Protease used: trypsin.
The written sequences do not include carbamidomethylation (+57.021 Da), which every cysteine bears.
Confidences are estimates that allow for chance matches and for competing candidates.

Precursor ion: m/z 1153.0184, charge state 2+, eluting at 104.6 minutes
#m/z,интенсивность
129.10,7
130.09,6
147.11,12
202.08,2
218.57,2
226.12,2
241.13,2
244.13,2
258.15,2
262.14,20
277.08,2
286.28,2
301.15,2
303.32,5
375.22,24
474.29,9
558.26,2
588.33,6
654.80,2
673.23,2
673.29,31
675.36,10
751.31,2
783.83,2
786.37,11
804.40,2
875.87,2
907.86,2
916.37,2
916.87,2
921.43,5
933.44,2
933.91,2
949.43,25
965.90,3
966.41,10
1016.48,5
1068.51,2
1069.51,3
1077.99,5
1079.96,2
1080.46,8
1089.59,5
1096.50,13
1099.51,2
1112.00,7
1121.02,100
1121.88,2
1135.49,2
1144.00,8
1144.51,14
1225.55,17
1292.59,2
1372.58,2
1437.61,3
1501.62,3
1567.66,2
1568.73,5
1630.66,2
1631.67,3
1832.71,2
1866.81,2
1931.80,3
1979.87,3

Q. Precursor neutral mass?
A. (m/z − 1.00728) × 2 = 2304.022 Da.

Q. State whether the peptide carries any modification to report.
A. Yes; oxidation on M11.

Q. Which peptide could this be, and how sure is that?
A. TREGNDLYFEM(ox)EESNVLDK
Certainty: near certain, 99%
Alternative assignments: -

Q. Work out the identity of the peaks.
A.
  1121.02 precursor-CH4SO 2+
  673.29 b6
  949.43 b8
  375.22 y3
  262.14 y2
  1225.55 b10
  1144.51 precursor-NH3 2+
  1096.50 b9
  147.11 y1
  786.37 b7
  675.36 y6
  474.29 y4
  1144.00 precursor-H2O 2+
  129.10 y1-H2O
  588.33 y5
  130.09 y1-NH3
  1016.48 y9-CH4SO
  1568.73 y13-CH4SO
  921.43 a8
  1501.62 b12
  1069.51 a9 13C
  965.90 b16 2+
  1437.61 b12-CH4SO
  1631.67 b13 13C
  1079.96 b18 2+
  907.86 b15-NH3 2+
  1866.81 b16-CH4SO
  916.87 b15 2+ 13C
  1292.59 y11-CH4SO
  1630.66 b13
  1068.51 a9
  244.13 y2-H2O
  751.31 b12 2+
  1372.58 b11
  933.44 y8
  558.26 b5
  916.37 b15 2+
  804.40 y7
  241.13 b2-NH3
  277.08 int. EM(ox)
  301.15 int. SNV
  202.08 int. SN
  258.15 b2

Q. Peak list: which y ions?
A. y1, y2, y3, y4, y5, y6, y7 and y8.